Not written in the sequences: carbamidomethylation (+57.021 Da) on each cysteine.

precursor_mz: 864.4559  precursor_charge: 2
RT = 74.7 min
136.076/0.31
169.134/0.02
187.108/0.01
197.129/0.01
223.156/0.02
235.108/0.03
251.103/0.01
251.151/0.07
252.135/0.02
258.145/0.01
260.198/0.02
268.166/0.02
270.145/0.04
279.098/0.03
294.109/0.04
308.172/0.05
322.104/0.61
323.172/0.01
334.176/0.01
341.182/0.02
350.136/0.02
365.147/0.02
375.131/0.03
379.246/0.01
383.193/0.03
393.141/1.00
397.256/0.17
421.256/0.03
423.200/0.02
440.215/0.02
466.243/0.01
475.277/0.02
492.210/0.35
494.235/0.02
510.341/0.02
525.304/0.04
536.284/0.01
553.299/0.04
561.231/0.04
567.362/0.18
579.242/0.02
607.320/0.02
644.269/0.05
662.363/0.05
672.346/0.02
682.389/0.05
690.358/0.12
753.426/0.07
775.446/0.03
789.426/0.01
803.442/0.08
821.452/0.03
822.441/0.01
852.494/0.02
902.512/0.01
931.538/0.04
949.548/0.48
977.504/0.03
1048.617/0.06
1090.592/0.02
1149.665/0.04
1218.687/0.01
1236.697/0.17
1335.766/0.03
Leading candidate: [Carbamyl]-DYAVSTVPVADGLHLK
Match confidence: secure, 99%
Modified residues: carbamylation on the N-terminus; Molecular formula: C77H122N20O25; Theoretical neutral mass: 1726.8890 Da; Mass error: +4.8 ppm; Cleavages seen: 13 of 15; Species: Homo sapiens; Precursor neutral mass: 1726.897 Da
Peak annotations:
Imm-Y	136.076
internal VP-CO	169.134
internal VS	187.108
internal VP	197.129
internal LH-CO	223.156
internal YA	235.108
internal LH	251.151
internal AVS	258.145
y2	260.198
internal PVA	268.166
a2	294.109
internal GLH	308.172
b2	322.104
internal YAV	334.176
a3	365.147
b3-H2O	375.131
y3-H2O	379.246
internal PVAD	383.193
b3	393.141
y3	397.256
internal GLHL	421.256
internal DGLH	423.200
internal PVADG	440.215
y9^2+	475.277
b4	492.210
y4	510.341
internal PVADGL	553.299
b5-H2O	561.231
y5	567.362
b5	579.242
y6	682.389
y7	753.426
y8	852.494
y9-H2O	931.538
y9	949.548
y10	1048.617
y11	1149.665
y12-H2O	1218.687
y12	1236.697
y13	1335.766

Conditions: In terms of species, the sample is from Homo sapiens. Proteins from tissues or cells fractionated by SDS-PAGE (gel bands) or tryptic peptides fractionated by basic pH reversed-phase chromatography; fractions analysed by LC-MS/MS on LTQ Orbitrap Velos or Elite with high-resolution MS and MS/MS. Conditions of this sample: clinical group: histologically normal; time: fetal; material: brain; extract: basic reversed-phase peptide fractionation; method: basic reversed-phase fractionation, LTQ Orbitrap Elite; fraction: 09. Enzyme: trypsin. Ion dissociation was performed by HCD.